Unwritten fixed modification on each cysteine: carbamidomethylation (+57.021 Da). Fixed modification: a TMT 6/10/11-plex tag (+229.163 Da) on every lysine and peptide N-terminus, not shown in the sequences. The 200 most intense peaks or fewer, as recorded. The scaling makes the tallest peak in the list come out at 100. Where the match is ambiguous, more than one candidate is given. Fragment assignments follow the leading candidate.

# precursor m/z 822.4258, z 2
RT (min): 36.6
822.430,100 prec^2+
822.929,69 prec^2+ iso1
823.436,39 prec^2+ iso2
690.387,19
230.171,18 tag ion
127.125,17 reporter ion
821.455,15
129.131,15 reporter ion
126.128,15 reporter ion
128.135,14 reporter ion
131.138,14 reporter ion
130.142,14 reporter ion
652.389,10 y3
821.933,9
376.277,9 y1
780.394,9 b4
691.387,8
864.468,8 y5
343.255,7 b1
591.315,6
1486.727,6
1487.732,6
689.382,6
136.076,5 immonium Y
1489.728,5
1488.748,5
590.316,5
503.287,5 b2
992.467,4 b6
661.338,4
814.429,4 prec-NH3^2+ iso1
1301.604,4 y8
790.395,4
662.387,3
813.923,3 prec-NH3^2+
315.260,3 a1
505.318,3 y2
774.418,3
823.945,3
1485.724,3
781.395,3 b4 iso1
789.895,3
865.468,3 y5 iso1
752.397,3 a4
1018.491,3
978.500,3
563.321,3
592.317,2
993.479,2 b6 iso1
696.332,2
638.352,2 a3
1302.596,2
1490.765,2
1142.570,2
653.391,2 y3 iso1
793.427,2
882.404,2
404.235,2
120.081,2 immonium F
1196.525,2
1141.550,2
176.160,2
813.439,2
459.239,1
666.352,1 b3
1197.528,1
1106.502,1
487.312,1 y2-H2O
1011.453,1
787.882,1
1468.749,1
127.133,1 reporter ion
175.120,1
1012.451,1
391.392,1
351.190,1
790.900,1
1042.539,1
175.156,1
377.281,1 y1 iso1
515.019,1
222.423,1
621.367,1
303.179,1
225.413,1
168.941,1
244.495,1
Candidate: LCYNPDFEK
Assignment confidence: confident
Close rivals: n/a
Formula: C69[13C]8H116N14[15N]2O21S
Theoretical neutral mass: 1642.8431 Da
Share of listed intensity explained: 71%
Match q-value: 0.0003
Measured neutral mass: 1642.837 Da
Order not fixed by the main ion series: P5-D6

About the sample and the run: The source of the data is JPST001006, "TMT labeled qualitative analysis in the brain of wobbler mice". This sample is of Mus musculus origin. Conditions of this sample: material: brain; tmt mix: wobbler and wild type; fraction: 12. Protein cleavage by trypsin. The peptides were measured on Q Exactive.